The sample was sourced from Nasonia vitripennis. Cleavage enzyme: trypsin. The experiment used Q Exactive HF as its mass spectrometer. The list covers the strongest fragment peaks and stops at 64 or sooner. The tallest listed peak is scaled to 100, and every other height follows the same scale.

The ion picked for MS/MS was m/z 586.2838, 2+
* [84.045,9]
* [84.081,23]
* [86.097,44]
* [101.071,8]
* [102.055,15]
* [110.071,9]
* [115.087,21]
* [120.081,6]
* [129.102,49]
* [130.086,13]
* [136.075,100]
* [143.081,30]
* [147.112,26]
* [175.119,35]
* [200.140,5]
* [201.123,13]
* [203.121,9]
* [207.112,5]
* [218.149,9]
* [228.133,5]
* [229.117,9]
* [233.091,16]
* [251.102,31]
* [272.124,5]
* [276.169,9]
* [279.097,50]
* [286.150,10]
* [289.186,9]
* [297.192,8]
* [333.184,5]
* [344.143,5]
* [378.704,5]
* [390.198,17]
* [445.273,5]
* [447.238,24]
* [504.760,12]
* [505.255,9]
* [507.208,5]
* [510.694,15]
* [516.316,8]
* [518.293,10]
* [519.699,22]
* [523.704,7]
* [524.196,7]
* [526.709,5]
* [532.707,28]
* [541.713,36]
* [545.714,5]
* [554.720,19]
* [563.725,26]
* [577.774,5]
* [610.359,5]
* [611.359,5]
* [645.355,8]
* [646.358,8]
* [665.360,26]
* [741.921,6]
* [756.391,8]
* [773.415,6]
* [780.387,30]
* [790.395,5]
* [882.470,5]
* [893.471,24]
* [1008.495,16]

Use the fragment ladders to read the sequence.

Precursor m/z = 586.2838, charge = 2+, neutral mass = 1170.553 Da.

y-ion ladder, read starting at the C-terminus, from H2O plus a proton (19.018):
y1 147.112: +128.094 = K
y3 390.198: +243.086 = a gap that could be D + Q, or E + N, or G + W
y4 518.293: +128.095 = K
y5 665.360: +147.067 = F
y6 780.387: +115.027 = D
y7 893.471: +113.084 = L/I
y8 1008.495: +115.024 = D
Delta (MH+ - last y): 163.07 = Y

b ions: N-terminus first, starting mass one proton (1.007):
b2 279.097: +278.090 = a gap that could be D + Y, or F + M, or M + M(+15.99)
b4 507.208: +228.111 = a gap that could be D + L/I, or E + V, or M + P

Result: YDLDFK[gap 243.086]K, incomplete where a mass is shown. L is written for L/I.

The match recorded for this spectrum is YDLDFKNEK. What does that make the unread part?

- NE: calculated 243.086, observed 243.086
The whole peptide comes to 1170.556 Da, against 1170.553 measured.

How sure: very strong, 99%
Assigned peaks: 136.075 is imm(Y); 279.097 is b2; 129.102 is y1-H2O; 86.097 is imm(L/I); 251.102 is a2; 780.387 is y6; 665.360 is y5; 147.112 is y1; 893.471 is y7; 447.238 is y7²⁺; 84.081 is imm(K-NH3); 390.198 is y3; 1008.495 is y8; 102.055 is imm(E); 201.123 is int. DL-CO; 130.086 is y1-NH3; 518.293 is y4; 84.045 is imm(E-H2O); 276.169 is int. FK; 229.117 is int. DL; 120.081 is imm(F); 344.143 is int. DLD; 577.774 is precursor-NH3²⁺; 507.208 is b4; 333.184 is y5²⁺
Likely also present: AAEPAKIEAVQEAGVAAK (3+, m/z 584.99): 143.081 is b2; 218.149 is y2; 272.124 is b3; 289.186 is y3; 445.273 is y5; 516.316 is y6; 645.355 is y7; 773.415 is y8